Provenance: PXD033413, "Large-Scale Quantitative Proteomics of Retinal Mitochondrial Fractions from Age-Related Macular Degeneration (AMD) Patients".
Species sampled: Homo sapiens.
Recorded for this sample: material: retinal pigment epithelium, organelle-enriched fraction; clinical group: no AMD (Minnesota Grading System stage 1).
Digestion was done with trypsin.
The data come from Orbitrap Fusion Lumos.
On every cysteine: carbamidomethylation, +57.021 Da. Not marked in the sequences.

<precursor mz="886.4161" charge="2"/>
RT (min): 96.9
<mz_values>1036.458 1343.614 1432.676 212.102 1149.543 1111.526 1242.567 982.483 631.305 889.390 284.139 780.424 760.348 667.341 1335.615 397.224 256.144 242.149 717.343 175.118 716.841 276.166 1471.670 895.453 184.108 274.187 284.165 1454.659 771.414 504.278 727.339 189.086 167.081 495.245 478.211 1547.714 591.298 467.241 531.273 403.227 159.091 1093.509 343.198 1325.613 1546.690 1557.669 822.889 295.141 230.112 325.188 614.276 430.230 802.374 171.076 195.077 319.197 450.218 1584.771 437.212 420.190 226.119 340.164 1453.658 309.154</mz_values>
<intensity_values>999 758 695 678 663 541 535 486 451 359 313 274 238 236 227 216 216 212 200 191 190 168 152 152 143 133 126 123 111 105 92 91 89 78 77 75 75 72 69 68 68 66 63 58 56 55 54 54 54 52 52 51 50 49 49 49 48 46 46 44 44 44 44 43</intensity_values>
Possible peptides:
1. GAPNPWLFEEPEETR [99%]
Mods: none; Molecular formula: C80H114N20O26; Theoretical neutral mass: 1770.8213 Da; Precursor error: -2.1 ppm; Bond coverage: 10 of 14; Precursor neutral mass: 1770.818 Da
Fragment annotation: y8 1036.458 | y11 1432.676 | y9 1149.543 | y5 631.305 | y7 889.390 | y6 760.348 | y10 1335.615 | int(PWL) 397.224 | y11^2 iso1 717.343 | y1 175.118 | y11^2 716.841 | y2 276.166 | imm(W) 159.091 | y5-NH3 614.276 | int(PWLFEE) 802.374 | b5 437.212 | b5-NH3 420.190 | b3 226.119 | b4 340.164 | int(PNP) 309.154
Apparently also in the isolation window: STLQTMESDIYTEVR [z=2] - b2 189.086 | y2 274.187 | y3 403.227 | b4 430.230 | y4 504.278 | y5 667.341 | y6 780.424 | y7 895.453 | y8 982.483 | y9 1111.526 | y10 1242.567 | y11 1343.614 | y12 1471.670